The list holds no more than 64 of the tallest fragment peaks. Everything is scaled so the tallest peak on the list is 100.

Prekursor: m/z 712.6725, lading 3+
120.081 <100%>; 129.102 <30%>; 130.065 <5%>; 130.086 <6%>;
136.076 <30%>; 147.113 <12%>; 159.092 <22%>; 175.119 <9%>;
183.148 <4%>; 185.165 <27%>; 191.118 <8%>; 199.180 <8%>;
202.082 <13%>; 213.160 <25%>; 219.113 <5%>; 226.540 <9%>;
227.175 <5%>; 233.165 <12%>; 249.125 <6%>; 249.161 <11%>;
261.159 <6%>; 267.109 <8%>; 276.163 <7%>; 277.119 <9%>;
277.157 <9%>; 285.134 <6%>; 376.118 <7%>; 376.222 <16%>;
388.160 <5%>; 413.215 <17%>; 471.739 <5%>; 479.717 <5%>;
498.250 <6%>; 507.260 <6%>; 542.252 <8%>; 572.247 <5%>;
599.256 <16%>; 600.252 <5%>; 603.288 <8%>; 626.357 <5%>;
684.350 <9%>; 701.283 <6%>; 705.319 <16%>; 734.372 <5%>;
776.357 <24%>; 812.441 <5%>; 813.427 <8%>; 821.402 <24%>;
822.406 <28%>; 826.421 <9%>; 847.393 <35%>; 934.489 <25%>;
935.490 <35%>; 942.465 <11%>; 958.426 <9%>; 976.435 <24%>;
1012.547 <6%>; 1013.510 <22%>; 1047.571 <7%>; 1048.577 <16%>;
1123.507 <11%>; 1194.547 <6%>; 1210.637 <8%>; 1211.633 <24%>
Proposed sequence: SNWKSPLEAFEAAYEHEK
Estimated probability: 99%
PTMs: none; Molecular formula: C97H138N24O31; Intensity explained: 54%; Protein match: Ferritin (Ferpe_0764, H9UBI8); Order not fixed by the main ion series: S1-N2, K4-S5, P6-L7, H16-E17
Labelled peaks:
120.081 <100%> = imm. F; 129.102 <30%> = y1-H2O; 130.065 <5%> = ?; 130.086 <6%> = y1-NH3;
136.076 <30%> = imm. Y; 147.113 <12%> = y1; 159.092 <22%> = imm. W; 175.119 <9%> = ?;
183.148 <4%> = ?; 185.165 <27%> = ?; 191.118 <8%> = internal AF-CO; 199.180 <8%> = ?;
202.082 <13%> = b2; 213.160 <25%> = ?; 219.113 <5%> = internal AF; 226.540 <9%> = ?;
227.175 <5%> = ?; 233.165 <12%> = ?; 249.125 <6%> = internal FE-CO; 249.161 <11%> = ?;
261.159 <6%> = ?; 267.109 <8%> = internal EH; 276.163 <7%> = ?; 277.119 <9%> = internal FE;
277.157 <9%> = ?; 285.134 <6%> = ?; 376.118 <7%> = ?; 376.222 <16%> = ?;
388.160 <5%> = b3; 413.215 <17%> = y3; 471.739 <5%> = b8 2+; 479.717 <5%> = y8-H2O 2+;
498.250 <6%> = b4-H2O; 507.260 <6%> = b9 2+; 542.252 <8%> = y4; 572.247 <5%> = ?;
599.256 <16%> = ?; 600.252 <5%> = ?; 603.288 <8%> = b5; 626.357 <5%> = ?;
684.350 <9%> = ?; 701.283 <6%> = ?; 705.319 <16%> = y5; 734.372 <5%> = ?;
776.357 <24%> = y6; 812.441 <5%> = ?; 813.427 <8%> = b7; 821.402 <24%> = ?;
822.406 <28%> = ?; 826.421 <9%> = ?; 847.393 <35%> = y7; 934.489 <25%> = ?;
935.490 <35%> = ?; 942.465 <11%> = b8; 958.426 <9%> = y8-H2O; 976.435 <24%> = y8;
1012.547 <6%> = ?; 1013.510 <22%> = b9; 1047.571 <7%> = ?; 1048.577 <16%> = ?;
1123.507 <11%> = y9; 1194.547 <6%> = y10; 1210.637 <8%> = ?; 1211.633 <24%> = ?
Probably co-isolated: VIYIISEVTETR (2+, m/z 711.90): 175.119 = y1, 213.160 = b2, 376.222 = b3, 734.372 = y6, 821.402 = y7, 934.489 = y8, 1047.571 = y9, 1210.637 = y10

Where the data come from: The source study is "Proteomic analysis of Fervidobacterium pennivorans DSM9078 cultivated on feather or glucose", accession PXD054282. The sample originates from Fervidobacterium pennivorans DSM 9078. Experimental condition: strain: DSM 9078; genome: CP003260. Protein cleavage by trypsin. Data were collected on Orbitrap Exploris 480.